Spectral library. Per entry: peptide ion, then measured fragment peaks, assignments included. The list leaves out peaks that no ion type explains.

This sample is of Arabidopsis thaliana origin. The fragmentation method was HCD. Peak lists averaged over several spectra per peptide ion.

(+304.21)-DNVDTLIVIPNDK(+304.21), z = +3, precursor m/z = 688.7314
305.209 : 18 (whole tag)
420.236 : 54 (b1)
451.314 : 100 (y1)
534.280 : 42 (b2)
633.348 : 40 (b3)
680.380 : 21 (y3)
748.376 : 89 (b4)
749.391 : 19 (b4 isotope)
777.438 : 50 (y4)
831.412 : 76 (b5-H2O)
849.424 : 80 (b5)
934.507 : 20 (a6)
944.502 : 25 (b6-H2O)
962.506 : 62 (b6)
1075.584 : 16 (b7)
Est. probability: 0.99